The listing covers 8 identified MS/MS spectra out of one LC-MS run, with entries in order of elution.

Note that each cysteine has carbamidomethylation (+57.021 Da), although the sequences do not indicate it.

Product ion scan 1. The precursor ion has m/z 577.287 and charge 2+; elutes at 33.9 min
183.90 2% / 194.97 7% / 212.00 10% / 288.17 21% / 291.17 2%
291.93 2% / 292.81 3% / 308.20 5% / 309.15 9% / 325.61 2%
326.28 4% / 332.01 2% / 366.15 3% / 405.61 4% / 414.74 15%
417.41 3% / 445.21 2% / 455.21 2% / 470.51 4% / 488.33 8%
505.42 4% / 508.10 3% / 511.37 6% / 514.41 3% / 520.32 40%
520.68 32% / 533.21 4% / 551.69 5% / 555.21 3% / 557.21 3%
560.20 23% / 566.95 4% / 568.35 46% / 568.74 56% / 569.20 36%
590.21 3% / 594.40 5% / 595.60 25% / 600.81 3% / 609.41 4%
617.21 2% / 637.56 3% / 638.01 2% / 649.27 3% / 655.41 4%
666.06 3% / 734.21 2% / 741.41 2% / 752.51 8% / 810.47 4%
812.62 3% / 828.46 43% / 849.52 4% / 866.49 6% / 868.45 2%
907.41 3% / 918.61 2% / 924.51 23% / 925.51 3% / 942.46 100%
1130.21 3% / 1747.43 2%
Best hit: NPNPNEAEIR, probability 99%
From protein: 4-hydroxybenzoyl-CoA reductase, gamma subunit (hcrC, A0A975BW89); Taxon: Desulfonema magnum; Observed mass: 1152.559 Da
Annotated peaks:
183.90 2% unassigned / 194.97 7% b2-NH3 / 212.00 10% b2 / 288.17 21% y2 / 291.17 2% unassigned
291.93 2% unassigned / 292.81 3% unassigned / 308.20 5% b3-H2O / 309.15 9% b3-NH3 / 325.61 2% unassigned
326.28 4% b3 / 332.01 2% unassigned / 366.15 3% y6^2 / 405.61 4% unassigned / 414.74 15% y7^2
417.41 3% y3 / 445.21 2% unassigned / 455.21 2% unassigned / 470.51 4% unassigned / 488.33 8% y4
505.42 4% unassigned / 508.10 3% unassigned / 511.37 6% y9-H2O^2 / 514.41 3% unassigned / 520.32 40% y9^2
520.68 32% unassigned / 533.21 4% unassigned / 551.69 5% unassigned / 555.21 3% unassigned / 557.21 3% unassigned
560.20 23% unassigned / 566.95 4% unassigned / 568.35 46% parent-H2O^2 / 568.74 56% unassigned / 569.20 36% unassigned
590.21 3% unassigned / 594.40 5% unassigned / 595.60 25% unassigned / 600.81 3% unassigned / 609.41 4% unassigned
617.21 2% y5 / 637.56 3% unassigned / 638.01 2% unassigned / 649.27 3% b6-NH3 / 655.41 4% unassigned
666.06 3% unassigned / 734.21 2% unassigned / 741.41 2% unassigned / 752.51 8% unassigned / 810.47 4% y7-H2O
812.62 3% unassigned / 828.46 43% y7 / 849.52 4% unassigned / 866.49 6% b8 / 868.45 2% unassigned
907.41 3% unassigned / 918.61 2% unassigned / 924.51 23% y8-H2O / 925.51 3% unassigned / 942.46 100% y8
1130.21 3% unassigned / 1747.43 2% unassigned

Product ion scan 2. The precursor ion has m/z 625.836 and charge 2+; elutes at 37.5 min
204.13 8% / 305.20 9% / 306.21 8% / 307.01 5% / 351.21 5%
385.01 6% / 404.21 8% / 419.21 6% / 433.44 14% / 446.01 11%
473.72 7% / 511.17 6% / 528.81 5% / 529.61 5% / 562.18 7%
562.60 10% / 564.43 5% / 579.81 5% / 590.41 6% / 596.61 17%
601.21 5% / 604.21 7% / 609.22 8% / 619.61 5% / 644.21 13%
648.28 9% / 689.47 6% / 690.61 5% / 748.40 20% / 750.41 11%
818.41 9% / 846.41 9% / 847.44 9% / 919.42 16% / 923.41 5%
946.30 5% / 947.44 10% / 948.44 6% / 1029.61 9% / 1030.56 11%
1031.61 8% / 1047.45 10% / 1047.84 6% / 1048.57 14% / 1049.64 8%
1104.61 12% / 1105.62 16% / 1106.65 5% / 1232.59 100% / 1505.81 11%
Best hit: RFEEGEVVTGK, probability 99%
From protein: Small ribosomal subunit protein bS1 (dnm_076230, A0A975BTX8); Taxon: Desulfonema magnum; Observed mass: 1249.657 Da
Annotated peaks:
204.13 8% y2 / 305.20 9% y3 / 306.21 8% unassigned / 307.01 5% unassigned / 351.21 5% unassigned
385.01 6% unassigned / 404.21 8% y4 / 419.21 6% unassigned / 433.44 14% b3 / 446.01 11% unassigned
473.72 7% unassigned / 511.17 6% unassigned / 528.81 5% unassigned / 529.61 5% unassigned / 562.18 7% unassigned
562.60 10% b4 / 564.43 5% unassigned / 579.81 5% unassigned / 590.41 6% unassigned / 596.61 17% unassigned
601.21 5% b5-H2O / 604.21 7% unassigned / 609.22 8% unassigned / 619.61 5% unassigned / 644.21 13% unassigned
648.28 9% unassigned / 689.47 6% y7 / 690.61 5% unassigned / 748.40 20% b6 / 750.41 11% unassigned
818.41 9% y8 / 846.41 9% unassigned / 847.44 9% b7 / 919.42 16% unassigned / 923.41 5% unassigned
946.30 5% b8 / 947.44 10% y9 / 948.44 6% y9 isotope / 1029.61 9% b9-H2O / 1030.56 11% b9-NH3
1031.61 8% b9-NH3 isotope / 1047.45 10% b9 / 1047.84 6% unassigned / 1048.57 14% unassigned / 1049.64 8% unassigned
1104.61 12% b10 / 1105.62 16% unassigned / 1106.65 5% unassigned / 1232.59 100% unassigned / 1505.81 11% unassigned

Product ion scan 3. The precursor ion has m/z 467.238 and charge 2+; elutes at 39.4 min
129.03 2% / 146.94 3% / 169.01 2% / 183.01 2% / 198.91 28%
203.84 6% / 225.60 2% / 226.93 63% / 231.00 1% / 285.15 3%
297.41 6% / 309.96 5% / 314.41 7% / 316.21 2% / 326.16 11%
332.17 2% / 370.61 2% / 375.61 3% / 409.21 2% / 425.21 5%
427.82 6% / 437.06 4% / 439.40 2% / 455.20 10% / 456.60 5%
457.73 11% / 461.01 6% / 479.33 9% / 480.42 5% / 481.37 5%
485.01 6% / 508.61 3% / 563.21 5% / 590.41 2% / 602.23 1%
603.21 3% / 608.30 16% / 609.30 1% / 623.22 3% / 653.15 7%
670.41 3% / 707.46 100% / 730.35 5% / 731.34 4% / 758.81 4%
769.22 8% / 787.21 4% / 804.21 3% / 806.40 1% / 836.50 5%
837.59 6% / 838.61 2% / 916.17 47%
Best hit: PEVEFQGK, probability 99%
From protein: Dissimilatory sulfite reductase, gamma subunit (dsrC, A0A975GSY0); Taxon: Desulfonema magnum; Observed mass: 932.461 Da
Annotated peaks:
129.03 2% unassigned / 146.94 3% y1 / 169.01 2% unassigned / 183.01 2% unassigned / 198.91 28% a2
203.84 6% unassigned / 225.60 2% unassigned / 226.93 63% b2 / 231.00 1% unassigned / 285.15 3% unassigned
297.41 6% unassigned / 309.96 5% unassigned / 314.41 7% unassigned / 316.21 2% unassigned / 326.16 11% b3
332.17 2% y3 / 370.61 2% unassigned / 375.61 3% unassigned / 409.21 2% unassigned / 425.21 5% unassigned
427.82 6% unassigned / 437.06 4% b4-H2O / 439.40 2% unassigned / 455.20 10% b4 / 456.60 5% unassigned
457.73 11% unassigned / 461.01 6% unassigned / 479.33 9% y4 / 480.42 5% unassigned / 481.37 5% unassigned
485.01 6% unassigned / 508.61 3% unassigned / 563.21 5% unassigned / 590.41 2% unassigned / 602.23 1% b5
603.21 3% unassigned / 608.30 16% y5 / 609.30 1% y5 isotope / 623.22 3% unassigned / 653.15 7% unassigned
670.41 3% unassigned / 707.46 100% y6 / 730.35 5% b6 / 731.34 4% unassigned / 758.81 4% unassigned
769.22 8% b7-H2O / 787.21 4% b7 / 804.21 3% unassigned / 806.40 1% unassigned / 836.50 5% y7
837.59 6% unassigned / 838.61 2% unassigned / 916.17 47% unassigned

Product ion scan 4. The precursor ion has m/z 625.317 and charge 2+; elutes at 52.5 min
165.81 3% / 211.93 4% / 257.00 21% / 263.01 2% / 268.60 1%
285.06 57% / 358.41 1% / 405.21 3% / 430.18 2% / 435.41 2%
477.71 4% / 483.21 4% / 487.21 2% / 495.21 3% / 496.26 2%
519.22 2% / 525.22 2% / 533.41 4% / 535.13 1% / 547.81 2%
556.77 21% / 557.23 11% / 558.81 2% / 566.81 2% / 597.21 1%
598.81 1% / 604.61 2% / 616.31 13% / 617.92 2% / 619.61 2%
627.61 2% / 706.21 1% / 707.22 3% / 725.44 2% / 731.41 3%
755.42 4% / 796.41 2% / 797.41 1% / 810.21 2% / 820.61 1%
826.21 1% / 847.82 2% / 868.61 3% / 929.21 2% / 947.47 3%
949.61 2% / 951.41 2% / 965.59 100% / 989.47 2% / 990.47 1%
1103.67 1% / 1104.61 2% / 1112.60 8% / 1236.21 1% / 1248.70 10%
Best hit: HFPLTETYNK, probability 99%
From protein: Formylmethanofuran dehydrogenase subunit E domain-containing protein (dnm_057640, A0A975BQA2); Taxon: Desulfonema magnum; Observed mass: 1248.619 Da
Annotated peaks:
165.81 3% unassigned / 211.93 4% unassigned / 257.00 21% a2 / 263.01 2% unassigned / 268.60 1% unassigned
285.06 57% b2 / 358.41 1% unassigned / 405.21 3% unassigned / 430.18 2% unassigned / 435.41 2% unassigned
477.71 4% unassigned / 483.21 4% y8^2 / 487.21 2% unassigned / 495.21 3% b4 / 496.26 2% unassigned
519.22 2% unassigned / 525.22 2% y4 / 533.41 4% unassigned / 535.13 1% unassigned / 547.81 2% y9-H2O^2
556.77 21% y9^2 / 557.23 11% unassigned / 558.81 2% unassigned / 566.81 2% unassigned / 597.21 1% unassigned
598.81 1% unassigned / 604.61 2% unassigned / 616.31 13% parent-H2O^2 / 617.92 2% unassigned / 619.61 2% unassigned
627.61 2% unassigned / 706.21 1% unassigned / 707.22 3% b6-H2O / 725.44 2% b6 / 731.41 3% unassigned
755.42 4% y6 / 796.41 2% unassigned / 797.41 1% unassigned / 810.21 2% unassigned / 820.61 1% unassigned
826.21 1% unassigned / 847.82 2% unassigned / 868.61 3% y7 / 929.21 2% unassigned / 947.47 3% y8-H2O
949.61 2% unassigned / 951.41 2% unassigned / 965.59 100% y8 / 989.47 2% b8 / 990.47 1% b8 isotope
1103.67 1% unassigned / 1104.61 2% unassigned / 1112.60 8% y9 / 1236.21 1% unassigned / 1248.70 10% unassigned

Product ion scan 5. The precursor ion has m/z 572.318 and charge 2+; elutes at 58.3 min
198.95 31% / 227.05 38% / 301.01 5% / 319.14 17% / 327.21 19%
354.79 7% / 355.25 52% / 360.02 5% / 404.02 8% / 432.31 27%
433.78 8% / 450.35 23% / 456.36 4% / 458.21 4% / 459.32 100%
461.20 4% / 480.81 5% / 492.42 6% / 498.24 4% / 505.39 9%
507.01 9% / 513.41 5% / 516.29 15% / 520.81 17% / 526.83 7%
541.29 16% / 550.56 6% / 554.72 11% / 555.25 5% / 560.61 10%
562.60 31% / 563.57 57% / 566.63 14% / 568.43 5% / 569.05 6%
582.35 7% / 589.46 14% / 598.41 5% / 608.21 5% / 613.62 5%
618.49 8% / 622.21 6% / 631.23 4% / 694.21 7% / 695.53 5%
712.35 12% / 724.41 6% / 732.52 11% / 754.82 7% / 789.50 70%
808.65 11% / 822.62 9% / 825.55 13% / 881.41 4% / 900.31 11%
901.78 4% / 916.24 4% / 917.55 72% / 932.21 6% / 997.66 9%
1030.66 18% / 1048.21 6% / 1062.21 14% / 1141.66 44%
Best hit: LIQGNSVLGDK, probability 99%
From protein: Cyclic nucleotide-binding domain-containing protein (dnm_094140, A0A975GTT1); Taxon: Desulfonema magnum; Observed mass: 1142.621 Da
Annotated peaks:
198.95 31% unassigned / 227.05 38% b2 / 301.01 5% unassigned / 319.14 17% y3 / 327.21 19% a3
354.79 7% unassigned / 355.25 52% b3 / 360.02 5% unassigned / 404.02 8% unassigned / 432.31 27% y4
433.78 8% unassigned / 450.35 23% y9-H2O^2 / 456.36 4% unassigned / 458.21 4% unassigned / 459.32 100% y9^2
461.20 4% unassigned / 480.81 5% unassigned / 492.42 6% unassigned / 498.24 4% unassigned / 505.39 9% unassigned
507.01 9% y10-H2O^2 / 513.41 5% y5-H2O / 516.29 15% unassigned / 520.81 17% unassigned / 526.83 7% unassigned
541.29 16% unassigned / 550.56 6% unassigned / 554.72 11% unassigned / 555.25 5% unassigned / 560.61 10% unassigned
562.60 31% unassigned / 563.57 57% parent-H2O^2 / 566.63 14% unassigned / 568.43 5% unassigned / 569.05 6% unassigned
582.35 7% unassigned / 589.46 14% unassigned / 598.41 5% unassigned / 608.21 5% unassigned / 613.62 5% unassigned
618.49 8% y6 / 622.21 6% unassigned / 631.23 4% unassigned / 694.21 7% unassigned / 695.53 5% b7-NH3
712.35 12% b7 / 724.41 6% unassigned / 732.52 11% y7 / 754.82 7% unassigned / 789.50 70% y8
808.65 11% unassigned / 822.62 9% unassigned / 825.55 13% b8 / 881.41 4% unassigned / 900.31 11% unassigned
901.78 4% unassigned / 916.24 4% unassigned / 917.55 72% y9 / 932.21 6% unassigned / 997.66 9% b10
1030.66 18% y10 / 1048.21 6% unassigned / 1062.21 14% unassigned / 1141.66 44% unassigned

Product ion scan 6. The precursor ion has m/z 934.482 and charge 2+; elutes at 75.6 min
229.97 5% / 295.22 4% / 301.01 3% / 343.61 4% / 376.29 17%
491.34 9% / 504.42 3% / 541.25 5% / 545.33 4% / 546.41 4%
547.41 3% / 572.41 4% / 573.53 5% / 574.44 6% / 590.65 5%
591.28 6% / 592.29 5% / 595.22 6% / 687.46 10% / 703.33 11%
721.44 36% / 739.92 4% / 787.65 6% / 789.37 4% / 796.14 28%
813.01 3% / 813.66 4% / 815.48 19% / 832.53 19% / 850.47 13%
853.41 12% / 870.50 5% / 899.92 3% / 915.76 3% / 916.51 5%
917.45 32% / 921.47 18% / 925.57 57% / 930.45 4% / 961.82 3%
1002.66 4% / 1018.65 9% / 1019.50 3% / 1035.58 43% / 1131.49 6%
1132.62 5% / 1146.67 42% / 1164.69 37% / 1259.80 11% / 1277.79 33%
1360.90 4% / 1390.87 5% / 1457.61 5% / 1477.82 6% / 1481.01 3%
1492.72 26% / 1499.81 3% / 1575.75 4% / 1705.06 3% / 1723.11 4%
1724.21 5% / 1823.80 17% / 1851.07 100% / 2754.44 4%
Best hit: LYNSLLENAETEDTKK, probability 99%
From protein: Rubrerythrin domain-containing protein (dnm_056420, A0A975BQ45); Taxon: Desulfonema magnum; Observed mass: 1866.949 Da
Annotated peaks:
229.97 5% unassigned / 295.22 4% unassigned / 301.01 3% unassigned / 343.61 4% unassigned / 376.29 17% y3
491.34 9% y4 / 504.42 3% unassigned / 541.25 5% unassigned / 545.33 4% unassigned / 546.41 4% unassigned
547.41 3% unassigned / 572.41 4% unassigned / 573.53 5% unassigned / 574.44 6% b5-NH3 / 590.65 5% unassigned
591.28 6% b5 / 592.29 5% unassigned / 595.22 6% unassigned / 687.46 10% b6-NH3 / 703.33 11% y6-H2O
721.44 36% y6 / 739.92 4% unassigned / 787.65 6% y14-H2O^2 / 789.37 4% unassigned / 796.14 28% unassigned
813.01 3% unassigned / 813.66 4% unassigned / 815.48 19% b7-H2O / 832.53 19% y7-H2O / 850.47 13% y7
853.41 12% unassigned / 870.50 5% unassigned / 899.92 3% unassigned / 915.76 3% unassigned / 916.51 5% unassigned
917.45 32% unassigned / 921.47 18% y8 / 925.57 57% parent-H2O^2 / 930.45 4% b8-NH3 / 961.82 3% unassigned
1002.66 4% unassigned / 1018.65 9% b9 / 1019.50 3% b9 isotope / 1035.58 43% y9 / 1131.49 6% unassigned
1132.62 5% unassigned / 1146.67 42% unassigned / 1164.69 37% y10 / 1259.80 11% y11-H2O / 1277.79 33% y11
1360.90 4% unassigned / 1390.87 5% y12 / 1457.61 5% unassigned / 1477.82 6% y13 / 1481.01 3% unassigned
1492.72 26% b13 / 1499.81 3% unassigned / 1575.75 4% b14-H2O / 1705.06 3% unassigned / 1723.11 4% unassigned
1724.21 5% unassigned / 1823.80 17% unassigned / 1851.07 100% unassigned / 2754.44 4% unassigned

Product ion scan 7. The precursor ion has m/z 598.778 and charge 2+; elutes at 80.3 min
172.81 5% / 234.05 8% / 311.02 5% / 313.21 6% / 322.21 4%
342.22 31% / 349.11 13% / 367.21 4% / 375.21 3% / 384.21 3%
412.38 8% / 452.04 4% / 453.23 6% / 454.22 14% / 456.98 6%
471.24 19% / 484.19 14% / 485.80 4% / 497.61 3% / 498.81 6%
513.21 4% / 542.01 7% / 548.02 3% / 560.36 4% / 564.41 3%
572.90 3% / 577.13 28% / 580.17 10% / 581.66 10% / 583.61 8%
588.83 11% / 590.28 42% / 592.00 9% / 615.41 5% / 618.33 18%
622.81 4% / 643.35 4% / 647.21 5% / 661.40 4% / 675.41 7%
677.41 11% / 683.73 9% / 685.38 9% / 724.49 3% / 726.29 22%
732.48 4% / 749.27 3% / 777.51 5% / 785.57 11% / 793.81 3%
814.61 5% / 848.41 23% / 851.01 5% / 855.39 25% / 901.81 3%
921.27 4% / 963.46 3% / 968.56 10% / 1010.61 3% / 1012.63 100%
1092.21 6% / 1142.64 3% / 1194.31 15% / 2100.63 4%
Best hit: NNIEFMVDSK, probability 99%
From protein: Sulfite reductase, dissimilatory-type, subunit beta (dsrB, A0A975GSN7); Taxon: Desulfonema magnum; Observed mass: 1195.541 Da
Annotated peaks:
172.81 5% unassigned / 234.05 8% y2 / 311.02 5% unassigned / 313.21 6% unassigned / 322.21 4% unassigned
342.22 31% b3 / 349.11 13% y3 / 367.21 4% unassigned / 375.21 3% unassigned / 384.21 3% unassigned
412.38 8% unassigned / 452.04 4% unassigned / 453.23 6% b4-H2O / 454.22 14% b4-NH3 / 456.98 6% unassigned
471.24 19% b4 / 484.19 14% unassigned / 485.80 4% unassigned / 497.61 3% unassigned / 498.81 6% unassigned
513.21 4% unassigned / 542.01 7% y9^2 / 548.02 3% unassigned / 560.36 4% unassigned / 564.41 3% unassigned
572.90 3% unassigned / 577.13 28% unassigned / 580.17 10% unassigned / 581.66 10% unassigned / 583.61 8% unassigned
588.83 11% unassigned / 590.28 42% unassigned / 592.00 9% unassigned / 615.41 5% unassigned / 618.33 18% b5
622.81 4% unassigned / 643.35 4% unassigned / 647.21 5% unassigned / 661.40 4% unassigned / 675.41 7% unassigned
677.41 11% unassigned / 683.73 9% unassigned / 685.38 9% unassigned / 724.49 3% unassigned / 726.29 22% y6
732.48 4% unassigned / 749.27 3% b6 / 777.51 5% unassigned / 785.57 11% unassigned / 793.81 3% unassigned
814.61 5% unassigned / 848.41 23% b7 / 851.01 5% unassigned / 855.39 25% y7 / 901.81 3% unassigned
921.27 4% unassigned / 963.46 3% b8 / 968.56 10% y8 / 1010.61 3% unassigned / 1012.63 100% unassigned
1092.21 6% unassigned / 1142.64 3% unassigned / 1194.31 15% unassigned / 2100.63 4% unassigned

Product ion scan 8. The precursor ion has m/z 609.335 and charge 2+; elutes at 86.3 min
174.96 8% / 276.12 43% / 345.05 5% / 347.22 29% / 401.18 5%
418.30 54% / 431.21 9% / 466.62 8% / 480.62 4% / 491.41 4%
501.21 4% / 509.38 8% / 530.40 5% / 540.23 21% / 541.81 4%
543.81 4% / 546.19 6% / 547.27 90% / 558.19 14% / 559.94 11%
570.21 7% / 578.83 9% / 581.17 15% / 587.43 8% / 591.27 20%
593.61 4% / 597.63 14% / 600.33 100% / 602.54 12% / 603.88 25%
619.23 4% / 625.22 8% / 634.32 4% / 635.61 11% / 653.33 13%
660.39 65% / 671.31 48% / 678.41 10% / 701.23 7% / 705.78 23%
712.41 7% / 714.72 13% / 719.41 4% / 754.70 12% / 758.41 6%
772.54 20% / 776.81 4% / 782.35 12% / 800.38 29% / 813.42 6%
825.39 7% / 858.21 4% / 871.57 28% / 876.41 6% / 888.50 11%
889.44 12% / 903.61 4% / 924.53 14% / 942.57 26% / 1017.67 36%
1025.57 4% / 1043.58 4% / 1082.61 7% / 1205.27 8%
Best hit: VTEDLLEAATR, probability 99%
From protein: D-3-phosphoglycerate dehydrogenase (serA2, A0A975GS90); Taxon: Desulfonema magnum; Observed mass: 1216.655 Da
Annotated peaks:
174.96 8% y1 / 276.12 43% y2 / 345.05 5% unassigned / 347.22 29% y3 / 401.18 5% y4-NH3
418.30 54% y4 / 431.21 9% unassigned / 466.62 8% unassigned / 480.62 4% unassigned / 491.41 4% unassigned
501.21 4% unassigned / 509.38 8% y9^2 / 530.40 5% unassigned / 540.23 21% b5-H2O / 541.81 4% unassigned
543.81 4% unassigned / 546.19 6% unassigned / 547.27 90% y5 / 558.19 14% b5 / 559.94 11% y10^2
570.21 7% unassigned / 578.83 9% unassigned / 581.17 15% unassigned / 587.43 8% unassigned / 591.27 20% unassigned
593.61 4% unassigned / 597.63 14% unassigned / 600.33 100% parent-H2O^2 / 602.54 12% unassigned / 603.88 25% unassigned
619.23 4% unassigned / 625.22 8% unassigned / 634.32 4% unassigned / 635.61 11% unassigned / 653.33 13% b6-H2O
660.39 65% y6 / 671.31 48% b6 / 678.41 10% unassigned / 701.23 7% unassigned / 705.78 23% unassigned
712.41 7% unassigned / 714.72 13% unassigned / 719.41 4% unassigned / 754.70 12% unassigned / 758.41 6% unassigned
772.54 20% unassigned / 776.81 4% unassigned / 782.35 12% b7-H2O / 800.38 29% b7 / 813.42 6% unassigned
825.39 7% unassigned / 858.21 4% unassigned / 871.57 28% b8 / 876.41 6% unassigned / 888.50 11% y8
889.44 12% unassigned / 903.61 4% unassigned / 924.53 14% b9-H2O / 942.57 26% b9 / 1017.67 36% y9
1025.57 4% b10-H2O / 1043.58 4% b10 / 1082.61 7% unassigned / 1205.27 8% unassigned

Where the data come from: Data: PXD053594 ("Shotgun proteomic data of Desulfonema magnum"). The sample material stems from Desulfonema magnum str. Montpellier. Conditions of this sample: material: cells; medium: benzoate; extract: whole-cell lysate, in-solution tryptic digest (shotgun). Proteolysis: trypsin. Spectrometer: Bruker Daltonics amaZon series. Fragments were measured at unit resolution, so match them within 0.5 m/z.